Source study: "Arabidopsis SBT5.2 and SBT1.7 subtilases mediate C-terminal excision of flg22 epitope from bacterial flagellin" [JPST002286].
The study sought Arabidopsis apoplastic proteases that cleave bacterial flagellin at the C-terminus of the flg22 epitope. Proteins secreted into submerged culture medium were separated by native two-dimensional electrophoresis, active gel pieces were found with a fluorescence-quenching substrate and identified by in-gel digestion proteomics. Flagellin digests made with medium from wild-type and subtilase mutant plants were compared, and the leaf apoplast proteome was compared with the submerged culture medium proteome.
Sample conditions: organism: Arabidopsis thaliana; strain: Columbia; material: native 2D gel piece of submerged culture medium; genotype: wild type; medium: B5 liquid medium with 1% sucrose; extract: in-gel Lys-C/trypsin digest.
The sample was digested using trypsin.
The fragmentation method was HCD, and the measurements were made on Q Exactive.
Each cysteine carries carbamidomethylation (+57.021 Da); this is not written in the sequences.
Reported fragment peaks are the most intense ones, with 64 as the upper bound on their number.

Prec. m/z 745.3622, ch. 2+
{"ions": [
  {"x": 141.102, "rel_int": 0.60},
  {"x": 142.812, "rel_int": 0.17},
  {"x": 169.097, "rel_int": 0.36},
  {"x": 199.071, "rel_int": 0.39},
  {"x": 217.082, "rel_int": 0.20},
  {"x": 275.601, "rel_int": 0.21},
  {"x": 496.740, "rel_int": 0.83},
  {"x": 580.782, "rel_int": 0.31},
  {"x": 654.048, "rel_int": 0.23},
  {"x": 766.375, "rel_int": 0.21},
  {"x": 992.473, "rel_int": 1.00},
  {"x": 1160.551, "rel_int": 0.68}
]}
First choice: ESLPAPENNDLYK
Confidence in the match: 90%
Not ruled out: none
Modified residues: none
Elemental formula: C65H100N16O24
Calculated mass: 1488.7096 Da
Precursor mass error: +0.1 ppm
Matched intensity: 88%
Bonds covered: 4 of 12
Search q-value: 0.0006
Order not fixed by the main ion series: E1-S2, P4-A5, P6-E7, N8-K13
What each peak is:
ion	m/z
internal-PA-CO	141.102
internal-PA	169.097
b2-H2O	199.071
b2	217.082
y8(2+)	496.740
y10(2+)	580.782
y6	766.375
y8	992.473
y10	1160.551